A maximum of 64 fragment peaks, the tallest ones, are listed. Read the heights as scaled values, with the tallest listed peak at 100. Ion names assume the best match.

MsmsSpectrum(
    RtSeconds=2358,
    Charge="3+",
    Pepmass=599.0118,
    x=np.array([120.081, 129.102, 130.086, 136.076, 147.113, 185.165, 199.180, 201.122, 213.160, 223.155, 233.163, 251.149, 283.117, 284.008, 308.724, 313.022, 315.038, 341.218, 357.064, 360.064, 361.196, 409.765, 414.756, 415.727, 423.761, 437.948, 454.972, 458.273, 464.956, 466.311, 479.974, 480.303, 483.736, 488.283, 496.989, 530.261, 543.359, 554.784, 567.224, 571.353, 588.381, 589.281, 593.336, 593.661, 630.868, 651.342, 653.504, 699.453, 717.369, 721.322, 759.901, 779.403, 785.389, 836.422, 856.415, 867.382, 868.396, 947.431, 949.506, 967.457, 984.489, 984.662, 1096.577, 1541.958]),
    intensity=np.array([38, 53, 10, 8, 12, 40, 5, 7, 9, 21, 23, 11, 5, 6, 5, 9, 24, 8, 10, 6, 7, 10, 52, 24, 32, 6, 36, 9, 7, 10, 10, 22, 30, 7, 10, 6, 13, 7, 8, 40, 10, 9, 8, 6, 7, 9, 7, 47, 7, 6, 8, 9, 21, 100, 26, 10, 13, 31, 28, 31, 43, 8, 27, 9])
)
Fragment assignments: 836.422 y8+, 129.102 y1-H2O+, 414.756 b7-H2O++, 699.453 b6+, 571.353 b5+, 120.081 imm. F, 423.761 b7++, 949.506 y9+, 1096.577 y10+, 480.303 b8++, 543.359 a5+, 147.113 y1+, 130.086 y1-NH3+, 651.342 y6+, 779.403 y7+, 458.273 b4+, 593.336 precursor-NH3+++, 341.218 b6-H2O++, 136.076 imm. Y, 759.901 b14-NH3++, 201.122 int. LS, 488.283 y5+
Candidate: RLSTLKFIGQYGNGLK
Confidence: 0.99
PTMs: none
Chemical formula: C82H135N23O22
Calculated mass: 1794.0152 Da
Mass error: -0.9 ppm
Intensity explained: 48%
Bonds covered: 9 of 15
From protein: MORC family CW-type zinc finger protein 1 (MORC1, Q86VD1)
Taxon: Homo sapiens
Stretches of unproven order: R1-T4, G12-L15

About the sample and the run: This sample is of Homo sapiens origin. Protease: trypsin. Fragmentation was done with HCD.